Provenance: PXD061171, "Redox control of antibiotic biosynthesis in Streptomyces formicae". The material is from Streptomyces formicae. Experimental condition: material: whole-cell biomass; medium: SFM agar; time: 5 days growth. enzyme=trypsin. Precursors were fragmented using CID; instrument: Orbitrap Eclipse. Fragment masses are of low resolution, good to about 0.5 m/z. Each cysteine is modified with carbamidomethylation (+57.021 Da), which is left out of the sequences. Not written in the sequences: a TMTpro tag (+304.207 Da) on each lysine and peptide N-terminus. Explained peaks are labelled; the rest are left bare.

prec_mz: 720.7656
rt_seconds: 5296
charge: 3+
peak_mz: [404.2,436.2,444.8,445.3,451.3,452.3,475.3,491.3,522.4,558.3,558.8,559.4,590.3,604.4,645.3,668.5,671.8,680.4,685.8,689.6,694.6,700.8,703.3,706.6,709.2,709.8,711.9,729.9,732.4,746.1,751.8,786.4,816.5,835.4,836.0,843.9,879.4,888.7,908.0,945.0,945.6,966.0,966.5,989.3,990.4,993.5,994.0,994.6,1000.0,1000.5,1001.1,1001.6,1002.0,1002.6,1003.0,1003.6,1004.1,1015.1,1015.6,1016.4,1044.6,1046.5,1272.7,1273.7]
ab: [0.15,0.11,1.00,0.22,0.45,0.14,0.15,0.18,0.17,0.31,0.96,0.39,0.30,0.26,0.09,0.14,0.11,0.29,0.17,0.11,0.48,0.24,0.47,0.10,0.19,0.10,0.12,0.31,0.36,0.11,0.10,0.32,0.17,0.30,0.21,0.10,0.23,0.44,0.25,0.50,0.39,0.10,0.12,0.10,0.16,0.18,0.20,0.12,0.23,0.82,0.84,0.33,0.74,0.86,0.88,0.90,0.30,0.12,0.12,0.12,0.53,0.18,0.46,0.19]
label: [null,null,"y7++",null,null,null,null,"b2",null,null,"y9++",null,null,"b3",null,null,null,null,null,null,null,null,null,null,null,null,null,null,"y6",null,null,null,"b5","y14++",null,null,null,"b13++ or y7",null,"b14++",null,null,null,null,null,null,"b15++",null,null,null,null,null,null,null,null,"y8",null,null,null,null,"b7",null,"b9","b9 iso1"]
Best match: ADLIVLDLDRPHLLPR (confident, 98%)
Calculated monoisotopic mass: 2159.2751 Da
Precursor error: -0.1 ppm
Matched intensity: 33%
Species: Streptomyces formicae
Observed mass: 2159.275 Da